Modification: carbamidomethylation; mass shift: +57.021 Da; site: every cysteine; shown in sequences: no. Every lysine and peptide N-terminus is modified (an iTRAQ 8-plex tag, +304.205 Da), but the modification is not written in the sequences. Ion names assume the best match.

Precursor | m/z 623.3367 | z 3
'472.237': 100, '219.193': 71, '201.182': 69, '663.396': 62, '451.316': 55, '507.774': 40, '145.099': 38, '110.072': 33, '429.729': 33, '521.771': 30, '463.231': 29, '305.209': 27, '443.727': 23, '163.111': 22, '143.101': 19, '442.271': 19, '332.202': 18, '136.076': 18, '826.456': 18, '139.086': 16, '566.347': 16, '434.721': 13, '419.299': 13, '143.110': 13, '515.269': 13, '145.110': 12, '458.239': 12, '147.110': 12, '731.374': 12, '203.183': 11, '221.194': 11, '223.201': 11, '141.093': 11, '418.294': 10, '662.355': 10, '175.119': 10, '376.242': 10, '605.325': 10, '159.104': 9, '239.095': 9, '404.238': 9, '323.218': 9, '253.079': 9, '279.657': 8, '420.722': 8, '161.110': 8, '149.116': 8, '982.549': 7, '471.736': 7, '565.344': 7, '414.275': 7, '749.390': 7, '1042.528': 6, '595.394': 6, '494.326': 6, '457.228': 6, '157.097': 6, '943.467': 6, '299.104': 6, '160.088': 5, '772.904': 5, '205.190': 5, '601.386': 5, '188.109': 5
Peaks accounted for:
451.316 → y1 +K
566.347 → y2 +D
663.396 → y3 +P
332.202 → y3^2
826.456 → y4 +Y
982.549 → y6 +GV
442.271 → b1 +H
662.355 → b3 +YG
749.390 → b4 +S
443.727 → b5^2 +H
943.467 → b6 +G
472.237 → b6^2
1042.528 → b7 +V
521.771 → b7^2
731.374 → b4-H2O
434.721 → b5-H2O^2
463.231 → b6-H2O^2
414.275 → a1
157.097 → GV internal
110.072 → immonium H
136.076 → immonium Y
305.209 → intact tag
Top candidate: HYGSHGVYPDK (very high, 99%)
Modifications: only the fixed ones
Formula: C71[13C]14H126N22[15N]2O23
Calculated monoisotopic mass: 1866.9838 Da
Precursor error: +2.4 ppm
Share of listed intensity explained: 46%

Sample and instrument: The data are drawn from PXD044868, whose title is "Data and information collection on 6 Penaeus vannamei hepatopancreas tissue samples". The sample was obtained from Penaeus vannamei. Sample conditions: material: hepatopancreas; treatment: white spot syndrome virus infection; time: 12 h post infection. The sample was digested using trypsin. Analysis was carried out on Q Exactive HF.